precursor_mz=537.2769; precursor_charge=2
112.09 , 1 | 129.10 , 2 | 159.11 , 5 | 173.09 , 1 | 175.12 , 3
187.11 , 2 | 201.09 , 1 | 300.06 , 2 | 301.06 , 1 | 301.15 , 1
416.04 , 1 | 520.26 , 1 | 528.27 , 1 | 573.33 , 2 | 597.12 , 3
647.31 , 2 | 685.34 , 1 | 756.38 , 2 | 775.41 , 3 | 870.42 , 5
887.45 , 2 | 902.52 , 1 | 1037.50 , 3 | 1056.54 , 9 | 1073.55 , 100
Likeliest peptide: SVNAENQRR
Confidence in the match: 0.98
Lower-ranked matches: -
Bond coverage: 4 of 8
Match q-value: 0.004
Order not shown by the fragments: S1-V2, A4-E5, N6-R8
Peak annotations: 175.12 [y1+], 573.33 [y4+], 887.45 [y7+], 187.11 [b2+], 301.15 [b3+], 685.34 [y5-NH3+], 756.38 [y6-NH3+], 870.42 [y7-NH3+], 159.11 [a2+], 528.27 [precursor-H2O++], 1073.55 [precursor+], 112.09 [imm R-NH3]

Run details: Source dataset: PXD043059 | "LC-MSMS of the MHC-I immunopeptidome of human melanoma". The sample analysed here came from Homo sapiens. Experimental condition: extract: MHC class I immunoprecipitated peptides. Enzyme field: none; sample not digested. What were the spectra measured on? orbitrap.